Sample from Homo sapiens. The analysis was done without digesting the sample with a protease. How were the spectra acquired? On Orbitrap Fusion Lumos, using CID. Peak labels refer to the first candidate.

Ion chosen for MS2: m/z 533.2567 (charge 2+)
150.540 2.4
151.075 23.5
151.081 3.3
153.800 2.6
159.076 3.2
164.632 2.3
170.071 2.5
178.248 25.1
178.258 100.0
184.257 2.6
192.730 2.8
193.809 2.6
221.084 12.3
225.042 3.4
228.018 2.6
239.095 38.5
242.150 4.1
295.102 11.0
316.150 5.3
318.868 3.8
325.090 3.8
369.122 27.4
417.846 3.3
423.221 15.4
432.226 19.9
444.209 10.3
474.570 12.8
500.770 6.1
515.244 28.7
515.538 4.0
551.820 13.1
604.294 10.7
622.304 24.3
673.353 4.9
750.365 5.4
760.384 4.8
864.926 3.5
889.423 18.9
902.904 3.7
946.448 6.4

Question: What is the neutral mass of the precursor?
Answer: The calculation (m/z − 1.00728) × 2 returns 1064.499 Da.

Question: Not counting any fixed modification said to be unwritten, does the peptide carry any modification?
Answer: No, none to report.

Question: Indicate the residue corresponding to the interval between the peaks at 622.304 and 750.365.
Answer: Here the gap is 128.061, a match for glutamine (Q) with its residue mass of 128.059.

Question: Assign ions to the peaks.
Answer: 159.076 -> y2-H2O | 316.150 -> b3 | 423.221 -> y8-H2O++ | 432.226 -> y8++ | 444.209 -> b4 | 604.294 -> y6-H2O | 622.304 -> y6 | 673.353 -> b6 | 750.365 -> y7 | 760.384 -> b7 | 889.423 -> b8 | 946.448 -> b9

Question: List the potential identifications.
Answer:
#1 SDLQKTSEGT (99%)

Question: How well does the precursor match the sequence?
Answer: The m/z should be 533.2566 in theory, so the error is +0.2 ppm.

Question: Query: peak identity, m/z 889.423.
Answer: Ion: b8. m/z: 889.423. Corresponds to the first 8 residues (SDLQKTSE), charge 1+.

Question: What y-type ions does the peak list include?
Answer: y6, y7 and y8.